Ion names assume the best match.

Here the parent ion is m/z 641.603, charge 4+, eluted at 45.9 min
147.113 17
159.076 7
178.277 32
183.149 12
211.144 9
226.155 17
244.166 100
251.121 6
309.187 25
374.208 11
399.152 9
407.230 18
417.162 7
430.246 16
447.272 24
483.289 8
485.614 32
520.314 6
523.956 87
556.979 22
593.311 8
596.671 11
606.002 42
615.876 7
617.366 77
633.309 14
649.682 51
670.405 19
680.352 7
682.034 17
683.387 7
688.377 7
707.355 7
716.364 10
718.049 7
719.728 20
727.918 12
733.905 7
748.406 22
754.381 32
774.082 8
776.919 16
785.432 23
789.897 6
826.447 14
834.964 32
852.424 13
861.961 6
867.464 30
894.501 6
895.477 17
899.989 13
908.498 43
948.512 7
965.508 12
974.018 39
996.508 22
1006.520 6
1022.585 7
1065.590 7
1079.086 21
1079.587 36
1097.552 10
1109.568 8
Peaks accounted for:
147.113 → y1
183.149 → internal PL-CO
211.144 → internal PL
226.155 → y2-H2O
244.166 → y2
309.187 → y5 2+
374.208 → internal PLY
407.230 → y3
447.272 → b11 3+
485.614 → b12 3+
520.314 → y4
523.956 → b13 3+
556.979 → b14 3+
606.002 → b15 3+
617.366 → y5
649.682 → b16 3+
670.405 → b11 2+
682.034 → b17 3+
719.728 → b18 3+
727.918 → b12 2+
748.406 → y6
774.082 → b19 3+
776.919 → b13-NH3 2+
785.432 → b13 2+
826.447 → b14-NH3 2+
834.964 → b14 2+
895.477 → y7
899.989 → b15-NH3 2+
908.498 → b15 2+
965.508 → b16-NH3 2+
974.018 → b16 2+
1079.086 → b18 2+
1079.587 → b18 2+ 13C
1109.568 → y9
Call: ALLLRMRRTLDDDVFMPLYPK, 0.99
Modified residues: none | Bonds covered: 10 of 20 | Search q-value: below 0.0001 | Precursor neutral mass: 2562.383 Da | Order taken from the database: A1-D11

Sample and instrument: Organisms in this study: Homo sapiens and Mus musculus. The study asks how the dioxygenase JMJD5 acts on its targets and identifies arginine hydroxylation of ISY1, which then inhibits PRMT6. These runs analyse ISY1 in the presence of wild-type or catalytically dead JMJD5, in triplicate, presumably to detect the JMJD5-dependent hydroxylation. Recorded for this sample: genotype: JMJD5 catalytically dead mutant. Digested with trypsin. MS/MS on Orbitrap Fusion Lumos, fragmentation by HCD.